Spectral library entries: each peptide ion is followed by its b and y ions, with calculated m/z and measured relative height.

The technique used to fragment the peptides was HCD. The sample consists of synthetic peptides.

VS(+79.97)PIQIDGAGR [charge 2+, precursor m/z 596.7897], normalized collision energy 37
<mz>175.119</mz><i>15</i> y1, <mz>232.140</mz><i>5</i> y2, <mz>267.074</mz><i>3</i> b2, <mz>303.178</mz><i>1</i> y3, <mz>360.199</mz><i>74</i> y4,
<mz>463.756</mz><i>3</i> y9++, <mz>475.226</mz><i>41</i> y5, <mz>588.310</mz><i>64</i> y6, <mz>716.369</mz><i>100</i> y7, <mz>829.453</mz><i>40</i> y8,
<mz>926.505</mz><i>13</i> y9

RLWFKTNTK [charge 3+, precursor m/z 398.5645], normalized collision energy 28
<mz>147.113</mz><i>23</i> y1, <mz>228.640</mz><i>7</i> b3++, <mz>248.160</mz><i>29</i> y2, <mz>270.192</mz><i>26</i> b2, <mz>296.177</mz><i>7</i> y5++,
<mz>362.203</mz><i>16</i> y3, <mz>366.221</mz><i>2</i> b5++, <mz>369.711</mz><i>9</i> y6++, <mz>416.745</mz><i>8</i> b6++, <mz>456.272</mz><i>77</i> b3,
<mz>462.751</mz><i>2</i> y7++, <mz>463.251</mz><i>100</i> y4, <mz>473.767</mz><i>10</i> b7++, <mz>524.290</mz><i>18</i> b8++, <mz>591.346</mz><i>46</i> y5,
<mz>603.340</mz><i>86</i> b4, <mz>731.435</mz><i>18</i> b5, <mz>738.414</mz><i>16</i> y6, <mz>832.483</mz><i>3</i> b6, <mz>924.494</mz><i>2</i> y7,
<mz>946.526</mz><i>1</i> b7

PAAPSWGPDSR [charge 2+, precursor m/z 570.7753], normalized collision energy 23
<mz>169.097</mz><i>33</i> b2, <mz>240.134</mz><i>75</i> b3, <mz>262.151</mz><i>25</i> y2, <mz>337.187</mz><i>2</i> b4, <mz>424.219</mz><i>2</i> b5,
<mz>451.212</mz><i>32</i> y8++, <mz>474.231</mz><i>4</i> y4, <mz>486.730</mz><i>40</i> y9++, <mz>531.252</mz><i>17</i> y5, <mz>610.298</mz><i>7</i> b6,
<mz>667.320</mz><i>3</i> b7, <mz>717.331</mz><i>7</i> y6, <mz>804.363</mz><i>8</i> y7, <mz>879.400</mz><i>15</i> b9, <mz>901.416</mz><i>100</i> y8,
<mz>972.453</mz><i>25</i> y9, <mz>1043.490</mz><i>9</i> y10